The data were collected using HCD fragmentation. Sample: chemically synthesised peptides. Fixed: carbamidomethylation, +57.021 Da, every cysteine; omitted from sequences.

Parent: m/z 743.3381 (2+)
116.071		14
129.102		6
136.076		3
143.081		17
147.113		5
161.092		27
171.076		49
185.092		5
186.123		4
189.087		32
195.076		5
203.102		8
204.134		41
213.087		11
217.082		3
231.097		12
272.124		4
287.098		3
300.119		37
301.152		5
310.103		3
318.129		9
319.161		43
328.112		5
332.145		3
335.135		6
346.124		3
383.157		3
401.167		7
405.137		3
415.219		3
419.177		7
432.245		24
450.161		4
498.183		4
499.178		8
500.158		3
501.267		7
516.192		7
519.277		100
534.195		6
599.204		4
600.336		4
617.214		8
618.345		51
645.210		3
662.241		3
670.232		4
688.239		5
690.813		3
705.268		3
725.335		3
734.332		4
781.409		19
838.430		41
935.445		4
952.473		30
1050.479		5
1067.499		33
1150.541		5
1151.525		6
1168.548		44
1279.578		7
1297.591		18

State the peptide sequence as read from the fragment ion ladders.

Precursor: m/z 743.3381; charge: 2+; neutral mass: 1484.662 Da.

y series | from C-terminus | start H2O + H+ (19.018):
y1 147.113: +128.095 = K
y2 204.134: +57.021 = G
y3 319.161: +115.027 = D
y4 432.245: +113.084 = L/I
y5 519.277: +87.032 = S
y6 618.345: +99.068 = V
y7 781.409: +163.064 = Y
y8 838.430: +57.021 = G
y9 952.473: +114.043 = N
y10 1067.499: +115.026 = D
y11 1168.548: +101.049 = T
y12 1297.591: +129.043 = E
How far from the last y ion to MH+? 188.08 = a gap consistent with G + M, or S + T

b ladder as read from the N-terminus, with a proton (1.007) as the base:
b2 189.087: +188.080 = a gap consistent with G + M, or S + T
b3 318.129: +129.042 = E
b4 419.177: +101.048 = T
b ion 705.268: +286.091 = residues not identified by this step

Putting the steps together: <gap 188.080>ETDNGYVSLDGK. This is not a full sequence. Leu and Ile weigh the same, so both are written L.

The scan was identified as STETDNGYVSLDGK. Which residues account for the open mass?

Gap 188.080 -> ST (188.080)
Whole peptide: calculated 1484.663 Da, measured 1484.662.

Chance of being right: 99%
Fragment assignments:
129.102 y1-18
136.076 imm Y
147.113 y1
161.092 a2
171.076 b2-18
186.123 y2-18
189.087 b2
203.102 int TE-28
204.134 y2
213.087 int TE-18
217.082 int TD
231.097 int TE
287.098 int DNG
300.119 b3-18
301.152 y3-18
318.129 b3
319.161 y3
328.112 int ETD-18
332.145 int TET
335.135 int NGY
346.124 int ETD
401.167 b4-18
415.219 y4-17
419.177 b4
432.245 y4
450.161 int DNGY
501.267 y5-18
516.192 b5-18
519.277 y5
600.336 y6-18
618.345 y6
688.239 b7-17
690.813 y13-18^2
705.268 b7
734.332 precursor-18^2
781.409 y7
838.430 y8
935.445 y9-17
952.473 y9
1050.479 y10-17
1067.499 y10
1150.541 y11-18
1151.525 y11-17
1168.548 y11
1279.578 y12-18
1297.591 y12